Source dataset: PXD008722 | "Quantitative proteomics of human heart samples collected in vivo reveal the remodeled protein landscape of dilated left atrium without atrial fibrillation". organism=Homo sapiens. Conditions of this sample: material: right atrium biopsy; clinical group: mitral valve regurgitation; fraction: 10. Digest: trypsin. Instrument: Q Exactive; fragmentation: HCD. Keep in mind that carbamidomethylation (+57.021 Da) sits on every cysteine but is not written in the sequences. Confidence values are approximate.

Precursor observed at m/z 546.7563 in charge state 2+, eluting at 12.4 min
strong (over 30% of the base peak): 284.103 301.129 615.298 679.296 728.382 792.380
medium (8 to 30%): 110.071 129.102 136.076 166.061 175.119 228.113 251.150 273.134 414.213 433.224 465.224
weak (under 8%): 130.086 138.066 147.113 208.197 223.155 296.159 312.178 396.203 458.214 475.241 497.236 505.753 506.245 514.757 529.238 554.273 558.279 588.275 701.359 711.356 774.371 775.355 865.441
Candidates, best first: {"YHLGM[Oxidation]YHR": "almost certain"}
Modifications: oxidation on M5; Molecular formula: C49H69N15O12S; Calculated monoisotopic mass: 1091.4971 Da; Precursor mass error: +0.9 ppm; Bond coverage: 6 of 7; Protein's organism: Homo sapiens
Fragment annotation: {"110.071": "H immonium", "136.076": "Y immonium", "175.119": "y1", "223.155": "internal-HL-CO", "251.150": "internal-HL", "273.134": "a2", "301.129": "b2", "312.178": "y2", "396.203": "b3-H2O", "414.213": "b3", "433.224": "y7-CH4SO++", "458.214": "y3-NH3", "465.224": "y7++", "475.241": "y3", "514.757": "p-CH4SO++", "554.273": "b5-CH4SO", "558.279": "y4-CH4SO", "615.298": "y5-CH4SO", "679.296": "y5", "728.382": "y6-CH4SO", "775.355": "y6-NH3", "792.380": "y6", "865.441": "y7-CH4SO"}